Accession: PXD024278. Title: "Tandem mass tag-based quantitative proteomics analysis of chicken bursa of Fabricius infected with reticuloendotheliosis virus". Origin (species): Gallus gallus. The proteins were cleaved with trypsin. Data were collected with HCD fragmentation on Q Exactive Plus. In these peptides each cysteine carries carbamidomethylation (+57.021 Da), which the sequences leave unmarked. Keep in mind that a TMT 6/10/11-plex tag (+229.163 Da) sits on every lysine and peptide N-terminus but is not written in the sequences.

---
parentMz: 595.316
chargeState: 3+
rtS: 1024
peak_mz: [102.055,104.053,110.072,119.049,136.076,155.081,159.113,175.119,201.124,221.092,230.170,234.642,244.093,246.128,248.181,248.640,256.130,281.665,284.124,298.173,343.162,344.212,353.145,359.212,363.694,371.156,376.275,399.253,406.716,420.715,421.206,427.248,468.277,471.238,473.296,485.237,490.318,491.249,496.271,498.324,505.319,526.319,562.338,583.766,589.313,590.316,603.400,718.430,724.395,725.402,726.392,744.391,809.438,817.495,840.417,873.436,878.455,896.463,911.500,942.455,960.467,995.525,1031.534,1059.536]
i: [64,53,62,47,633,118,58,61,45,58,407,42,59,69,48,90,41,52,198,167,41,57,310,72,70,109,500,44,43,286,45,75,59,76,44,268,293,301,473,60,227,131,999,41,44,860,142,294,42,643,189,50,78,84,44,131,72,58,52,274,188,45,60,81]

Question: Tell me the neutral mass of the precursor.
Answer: From (m/z − 1.00728) × 3 we get 1782.926 Da.

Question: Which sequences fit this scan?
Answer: NM(+15.99)VPGESVYGEK
Est. probability: 99%

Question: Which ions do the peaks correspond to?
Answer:
mz,ion
376.275,y1+
505.319,y2+
562.338,y3+
725.402,y4+
911.500,y6+
344.212,b1+
491.249,b2+
590.316,b3+
744.391,b5+
873.436,b6+
960.467,b7+
1059.536,b8+
427.248,b2-CH4SO+
526.319,b3-CH4SO+
809.438,b6-CH4SO+
896.463,b7-CH4SO+
942.455,b7-H2O+
1031.534,a8+
589.313,prec-H2O+++
155.081,internal-PG
221.092,internal-YG
284.124,internal-PGE
371.156,internal-PGES
102.055,immonium E
104.053,immonium M
136.076,immonium Y
230.170,intact tag